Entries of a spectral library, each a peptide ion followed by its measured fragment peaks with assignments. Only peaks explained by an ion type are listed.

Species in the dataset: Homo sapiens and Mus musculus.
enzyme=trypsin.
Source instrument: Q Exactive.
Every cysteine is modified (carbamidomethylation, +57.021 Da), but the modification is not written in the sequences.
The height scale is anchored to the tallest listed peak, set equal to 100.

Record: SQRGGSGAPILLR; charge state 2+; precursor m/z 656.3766
- 112.087[12] <immonium R-NH3>
- 158.092[11] <y1-NH3>
- 175.119[100] <y1>
- 216.097[31] <b2>
- 288.202[10] <y2>
- 372.197[11] <b3>
- 399.697[25] <b9²⁺>
- 540.322[14] <y11-NH3²⁺>
- 647.385[39] <precursor-H2O²⁺>
- 701.338[10] <b8>
- 911.464[18] <b10>
- 940.559[32] <y10>
- 1024.546[16] <b11>
- 1079.634[15] <y11-NH3>
- 1137.641[30] <b12>
Chance of being right: 99%

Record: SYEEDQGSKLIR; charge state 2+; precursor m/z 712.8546
- 102.055[11] <immonium E>
- 136.076[13] <immonium Y>
- 175.119[30] <y1>
- 223.107[100] <a2>
- 251.103[40] <b2>
- 288.203[8] <y2>
- 380.145[17] <b3>
- 392.240[8] <y7-H2O²⁺>
- 392.741[9] <y7-NH3²⁺>
- 523.286[14] <y9²⁺>
- 529.375[8] <y4>
- 578.802[19] <y10-H2O²⁺>
- 587.805[16] <y10²⁺>
- 669.339[11] <y11²⁺>
- 673.432[33] <y6>
- 801.486[20] <y7>
- 916.515[27] <y8>
- 1045.558[38] <y9>
- 1174.596[26] <y10>
Chance of being right: 99%